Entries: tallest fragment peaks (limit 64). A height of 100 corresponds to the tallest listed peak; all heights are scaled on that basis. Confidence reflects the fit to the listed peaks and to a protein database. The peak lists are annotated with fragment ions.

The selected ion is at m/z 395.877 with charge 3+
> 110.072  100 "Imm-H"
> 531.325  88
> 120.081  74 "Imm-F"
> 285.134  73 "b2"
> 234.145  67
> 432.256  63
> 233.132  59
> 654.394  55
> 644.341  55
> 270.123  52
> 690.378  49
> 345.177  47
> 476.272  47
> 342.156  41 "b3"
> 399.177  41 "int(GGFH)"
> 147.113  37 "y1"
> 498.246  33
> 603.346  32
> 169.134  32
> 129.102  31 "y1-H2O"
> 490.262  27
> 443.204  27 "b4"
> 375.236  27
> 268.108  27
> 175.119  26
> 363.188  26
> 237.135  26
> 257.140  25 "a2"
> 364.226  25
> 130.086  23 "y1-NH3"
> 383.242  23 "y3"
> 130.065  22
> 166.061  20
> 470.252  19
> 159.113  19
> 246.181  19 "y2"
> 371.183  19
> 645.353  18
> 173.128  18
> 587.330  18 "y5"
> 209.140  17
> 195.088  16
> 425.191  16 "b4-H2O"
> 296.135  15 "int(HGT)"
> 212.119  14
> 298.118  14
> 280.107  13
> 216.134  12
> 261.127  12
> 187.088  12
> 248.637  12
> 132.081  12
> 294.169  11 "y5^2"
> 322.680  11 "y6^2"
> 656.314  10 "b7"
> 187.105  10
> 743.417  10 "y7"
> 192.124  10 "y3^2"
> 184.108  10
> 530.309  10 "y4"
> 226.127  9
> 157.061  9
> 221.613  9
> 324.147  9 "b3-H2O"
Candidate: FHGTVGGFHVK, 0.99
Molecular formula: C56H80N16O13; Backbone bonds with an ion: 9 of 10; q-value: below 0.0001; Protein match: Fructokinase-2 (FRK2, Q42896); Protein's organism: Solanum lycopersicum

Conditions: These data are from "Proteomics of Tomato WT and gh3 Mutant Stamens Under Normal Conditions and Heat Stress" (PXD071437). The sample was obtained from Solanum lycopersicum. Conditions of this sample: strain: Micro-Tom; material: stamens from 10 mm floral buds. The protease used was trypsin. MS instrument: Q Exactive.